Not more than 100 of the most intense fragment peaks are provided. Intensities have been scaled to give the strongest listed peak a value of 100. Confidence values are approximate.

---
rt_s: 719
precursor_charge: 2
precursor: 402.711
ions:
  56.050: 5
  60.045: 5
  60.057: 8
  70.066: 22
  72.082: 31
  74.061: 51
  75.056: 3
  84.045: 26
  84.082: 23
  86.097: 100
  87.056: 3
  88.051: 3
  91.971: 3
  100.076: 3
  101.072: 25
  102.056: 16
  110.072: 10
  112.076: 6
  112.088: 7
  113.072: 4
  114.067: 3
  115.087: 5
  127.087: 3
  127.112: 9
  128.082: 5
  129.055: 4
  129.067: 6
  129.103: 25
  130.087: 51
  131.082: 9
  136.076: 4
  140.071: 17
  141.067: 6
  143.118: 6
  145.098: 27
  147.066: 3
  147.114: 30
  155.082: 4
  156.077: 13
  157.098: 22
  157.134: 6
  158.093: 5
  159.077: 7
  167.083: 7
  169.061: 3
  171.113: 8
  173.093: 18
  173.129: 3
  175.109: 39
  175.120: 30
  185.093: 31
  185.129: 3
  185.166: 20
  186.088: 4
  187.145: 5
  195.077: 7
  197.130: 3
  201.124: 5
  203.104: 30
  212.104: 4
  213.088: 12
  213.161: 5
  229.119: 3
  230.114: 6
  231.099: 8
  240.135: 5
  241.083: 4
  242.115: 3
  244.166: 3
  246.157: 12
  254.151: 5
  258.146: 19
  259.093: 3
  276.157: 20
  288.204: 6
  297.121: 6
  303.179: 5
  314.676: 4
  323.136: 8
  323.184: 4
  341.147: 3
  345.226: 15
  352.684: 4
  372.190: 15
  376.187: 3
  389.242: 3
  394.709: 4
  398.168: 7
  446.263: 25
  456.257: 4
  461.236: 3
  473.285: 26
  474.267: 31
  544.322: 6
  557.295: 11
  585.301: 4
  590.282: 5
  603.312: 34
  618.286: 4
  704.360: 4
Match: ETQGIEK (near certain)
Modified residues: none | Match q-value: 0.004 | Organism: Homo sapiens | Precursor neutral mass: 803.407 Da | Stretches of unproven order: E1-T2
Assigned peaks: {"imm(L/I)": 86.097, "y1-NH3": 130.087, "imm(T)": 74.061, "a2": 203.104, "y1": 147.114, "imm(E-H2O)": 84.045, "imm(Q)": 101.072, "y1-H2O": 129.103, "y4": 446.263, "imm(K-NH3)": 84.082, "y2": 276.157, "y2-H2O": 258.146, "a1": 102.056, "b2-H2O": 213.088, "y5-NH3": 557.295, "b2": 231.099, "b4-H2O": 398.168, "b3-H2O": 341.147, "y3": 389.242}

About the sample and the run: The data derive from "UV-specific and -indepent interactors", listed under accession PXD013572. Sample source (organism): Homo sapiens. The sample: strain: U2OS Flp-In/T-REx; material: cells, chromatin-enriched fraction; treatment: UV-C irradiation; dose: 20 J/m2; time: 1 h after UV; medium: DMEM with 10% fetal bovine serum. Enzyme used for proteolysis: trypsin. The mass spectrometer used was Q Exactive, with HCD as the fragmentation method.